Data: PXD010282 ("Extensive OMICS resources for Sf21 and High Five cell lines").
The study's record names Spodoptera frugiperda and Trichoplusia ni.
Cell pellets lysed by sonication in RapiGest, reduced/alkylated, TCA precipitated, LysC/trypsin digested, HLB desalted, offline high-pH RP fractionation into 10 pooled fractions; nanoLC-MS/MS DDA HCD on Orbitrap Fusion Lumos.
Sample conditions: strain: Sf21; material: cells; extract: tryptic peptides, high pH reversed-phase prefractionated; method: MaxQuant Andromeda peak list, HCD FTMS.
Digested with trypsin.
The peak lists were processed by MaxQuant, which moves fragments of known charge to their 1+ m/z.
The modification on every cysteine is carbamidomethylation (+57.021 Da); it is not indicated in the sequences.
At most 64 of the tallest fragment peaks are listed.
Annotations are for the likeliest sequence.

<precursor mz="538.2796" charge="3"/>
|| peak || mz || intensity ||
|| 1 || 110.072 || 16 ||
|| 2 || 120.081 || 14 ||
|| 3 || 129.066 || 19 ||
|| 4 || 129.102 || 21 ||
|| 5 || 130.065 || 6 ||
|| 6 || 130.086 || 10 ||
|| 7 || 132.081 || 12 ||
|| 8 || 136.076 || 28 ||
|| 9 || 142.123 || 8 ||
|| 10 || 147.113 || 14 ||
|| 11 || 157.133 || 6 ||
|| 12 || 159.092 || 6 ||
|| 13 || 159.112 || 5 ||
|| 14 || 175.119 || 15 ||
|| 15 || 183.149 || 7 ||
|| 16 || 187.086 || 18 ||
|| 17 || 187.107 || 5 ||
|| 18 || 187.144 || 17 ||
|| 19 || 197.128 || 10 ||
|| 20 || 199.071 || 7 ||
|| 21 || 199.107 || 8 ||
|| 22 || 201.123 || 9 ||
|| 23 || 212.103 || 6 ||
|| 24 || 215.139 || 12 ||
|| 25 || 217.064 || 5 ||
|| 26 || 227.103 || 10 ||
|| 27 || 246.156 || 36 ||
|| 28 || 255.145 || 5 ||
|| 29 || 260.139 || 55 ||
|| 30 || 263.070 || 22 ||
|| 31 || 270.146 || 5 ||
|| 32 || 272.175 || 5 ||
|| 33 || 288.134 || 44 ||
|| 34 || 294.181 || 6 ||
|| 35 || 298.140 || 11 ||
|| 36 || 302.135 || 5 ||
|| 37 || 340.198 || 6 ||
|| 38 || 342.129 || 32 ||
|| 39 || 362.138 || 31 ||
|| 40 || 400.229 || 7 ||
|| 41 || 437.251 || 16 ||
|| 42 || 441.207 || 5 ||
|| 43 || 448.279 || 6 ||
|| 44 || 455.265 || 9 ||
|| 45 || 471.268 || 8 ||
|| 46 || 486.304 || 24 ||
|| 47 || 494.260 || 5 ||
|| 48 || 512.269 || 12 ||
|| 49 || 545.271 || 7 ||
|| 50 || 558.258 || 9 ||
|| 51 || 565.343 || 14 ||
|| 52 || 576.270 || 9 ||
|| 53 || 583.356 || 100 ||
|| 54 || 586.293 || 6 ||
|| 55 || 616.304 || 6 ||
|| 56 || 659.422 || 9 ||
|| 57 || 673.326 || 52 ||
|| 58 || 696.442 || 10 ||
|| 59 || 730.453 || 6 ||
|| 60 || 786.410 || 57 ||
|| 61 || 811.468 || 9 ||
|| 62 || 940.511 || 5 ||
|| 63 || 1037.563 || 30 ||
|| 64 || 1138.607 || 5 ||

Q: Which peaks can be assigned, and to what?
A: y1 +K at 147.113 | y4 +PNK at 486.304 | y5 +P at 583.356 | y6 +L at 696.442 | y7 +D at 811.468 | y8 +E at 940.511 | y9 +P at 1037.563 | y10 +T at 1138.607 | b2 +M[Oxidation]D at 263.070 | b3 +V at 362.138 | b5 +LT at 576.270 | b6 +P at 673.326 | y1-H2O at 129.102 | y1-NH3 at 130.086 | b2-CH4SO at 199.071 | b3-CH4SO at 298.140 | b5-CH4SO at 512.269 | b5-H2O at 558.258 | internal-PNK at 340.198 | internal-PED at 342.129 | internal-PPNK at 437.251

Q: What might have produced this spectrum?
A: M[Oxidation]DVLTPEDLPPNKK (prob. 99%)

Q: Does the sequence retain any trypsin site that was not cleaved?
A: Cleavage did not occur after K13; the total is 1.

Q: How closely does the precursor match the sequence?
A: From the calculated m/z, 538.2799, an error of -0.5 ppm follows.